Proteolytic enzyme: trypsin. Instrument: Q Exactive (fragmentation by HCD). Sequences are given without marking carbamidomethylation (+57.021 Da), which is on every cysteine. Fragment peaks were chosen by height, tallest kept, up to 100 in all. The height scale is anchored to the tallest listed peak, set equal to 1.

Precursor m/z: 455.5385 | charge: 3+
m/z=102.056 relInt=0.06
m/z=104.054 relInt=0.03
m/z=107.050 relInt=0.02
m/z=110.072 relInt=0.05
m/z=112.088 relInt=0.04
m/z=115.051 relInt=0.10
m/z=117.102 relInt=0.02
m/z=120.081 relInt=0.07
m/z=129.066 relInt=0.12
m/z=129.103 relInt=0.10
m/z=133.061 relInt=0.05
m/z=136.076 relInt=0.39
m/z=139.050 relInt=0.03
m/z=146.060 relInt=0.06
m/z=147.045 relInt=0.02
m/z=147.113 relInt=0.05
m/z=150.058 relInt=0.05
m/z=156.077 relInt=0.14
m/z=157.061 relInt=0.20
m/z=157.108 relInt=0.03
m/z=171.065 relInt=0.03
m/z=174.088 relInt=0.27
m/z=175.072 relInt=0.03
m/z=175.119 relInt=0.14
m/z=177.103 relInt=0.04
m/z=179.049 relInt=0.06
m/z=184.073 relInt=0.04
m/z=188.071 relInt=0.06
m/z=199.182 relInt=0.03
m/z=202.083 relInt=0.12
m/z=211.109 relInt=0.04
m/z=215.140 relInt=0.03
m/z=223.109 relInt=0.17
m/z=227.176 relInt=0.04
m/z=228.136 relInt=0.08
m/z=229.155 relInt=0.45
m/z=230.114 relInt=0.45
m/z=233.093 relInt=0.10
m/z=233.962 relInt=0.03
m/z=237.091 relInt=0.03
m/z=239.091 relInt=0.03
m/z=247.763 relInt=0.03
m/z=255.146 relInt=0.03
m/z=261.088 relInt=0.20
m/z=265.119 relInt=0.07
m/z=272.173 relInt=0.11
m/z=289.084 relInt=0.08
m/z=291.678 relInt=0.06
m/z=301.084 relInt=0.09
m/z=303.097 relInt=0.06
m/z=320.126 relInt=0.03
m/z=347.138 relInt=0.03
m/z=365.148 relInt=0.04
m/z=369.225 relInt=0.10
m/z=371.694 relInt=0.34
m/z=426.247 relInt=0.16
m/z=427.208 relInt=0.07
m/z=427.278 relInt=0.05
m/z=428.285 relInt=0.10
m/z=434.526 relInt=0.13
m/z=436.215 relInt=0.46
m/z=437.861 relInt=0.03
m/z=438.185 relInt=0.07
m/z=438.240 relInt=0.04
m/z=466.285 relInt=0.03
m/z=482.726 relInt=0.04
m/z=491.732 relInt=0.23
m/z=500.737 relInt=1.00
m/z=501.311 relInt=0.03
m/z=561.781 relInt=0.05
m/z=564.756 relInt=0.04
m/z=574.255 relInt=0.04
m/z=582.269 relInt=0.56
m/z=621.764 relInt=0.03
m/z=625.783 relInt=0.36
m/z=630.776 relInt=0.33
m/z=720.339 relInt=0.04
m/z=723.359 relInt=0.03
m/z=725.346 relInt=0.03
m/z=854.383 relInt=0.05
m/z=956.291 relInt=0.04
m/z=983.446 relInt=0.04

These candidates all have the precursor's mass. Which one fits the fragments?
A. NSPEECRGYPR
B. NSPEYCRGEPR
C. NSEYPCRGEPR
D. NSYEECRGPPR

Pick D, NSYEECRGPPR. b and y ions matched: 5 for A, 5 for B, 6 for C and 12 for D.

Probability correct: 99%
Labelled peaks: 175.119 -> y1 | 272.173 -> y2 | 369.225 -> y3 | 426.247 -> y4 | 291.678 -> y5++ | 371.694 -> y6++ | 436.215 -> y7++ | 500.737 -> y8++ | 582.269 -> y9++ | 625.783 -> y10++ | 202.083 -> b2 | 365.148 -> b3 | 157.108 -> y1-H2O | 255.146 -> y2-NH3 | 427.208 -> y7-H2O++ | 983.446 -> y8-NH3 | 491.732 -> y8-H2O++ | 184.073 -> b2-H2O | 347.138 -> b3-H2O | 174.088 -> a2 | 102.056 -> immonium E | 112.088 -> immonium R-NH3 | 136.076 -> immonium Y